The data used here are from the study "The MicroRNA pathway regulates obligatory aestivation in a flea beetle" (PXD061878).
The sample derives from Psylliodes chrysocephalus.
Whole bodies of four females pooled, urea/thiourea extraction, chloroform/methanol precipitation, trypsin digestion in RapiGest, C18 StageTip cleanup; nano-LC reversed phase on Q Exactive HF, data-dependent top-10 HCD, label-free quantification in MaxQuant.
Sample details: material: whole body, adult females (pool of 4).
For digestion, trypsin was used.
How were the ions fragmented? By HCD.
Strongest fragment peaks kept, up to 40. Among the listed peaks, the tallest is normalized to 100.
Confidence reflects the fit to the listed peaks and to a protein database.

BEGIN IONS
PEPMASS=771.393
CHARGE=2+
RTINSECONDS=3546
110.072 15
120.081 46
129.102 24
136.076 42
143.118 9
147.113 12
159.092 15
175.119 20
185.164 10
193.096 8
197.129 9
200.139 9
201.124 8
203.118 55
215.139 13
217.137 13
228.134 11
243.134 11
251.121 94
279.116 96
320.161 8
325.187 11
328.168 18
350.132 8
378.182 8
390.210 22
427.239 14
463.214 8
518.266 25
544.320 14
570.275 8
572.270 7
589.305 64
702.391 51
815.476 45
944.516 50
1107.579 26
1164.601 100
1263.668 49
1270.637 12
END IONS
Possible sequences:
1) FMVGYELLAQSQR (almost certain)
PTMs: none
Calculated mass: 1540.7708 Da
Matched intensity: 73%
Backbone bonds with an ion: 10 of 12
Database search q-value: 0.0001
Source protein: Galactose-1-phosphate uridylyltransferase (PSYICH_LOCUS6578, A0A9P0GD81)
Position in protein: 318-330
Species: Psylliodes chrysocephalus
Observed mass: 1540.771 Da
Order taken from the database: F1-M2, S11-Q12
Ion assignments: 120.081 [imm F], 136.076 [imm Y], 175.119 [y1], 215.139 [internal EL-28], 243.134 [internal EL], 251.121 [a2], 279.116 [b2], 320.161 [internal VGY], 350.132 [internal GYE], 378.182 [b3], 390.210 [y3], 518.266 [y4], 589.305 [y5], 702.391 [y6], 815.476 [y7], 944.516 [y8], 1107.579 [y9], 1164.601 [y10], 1263.668 [y11]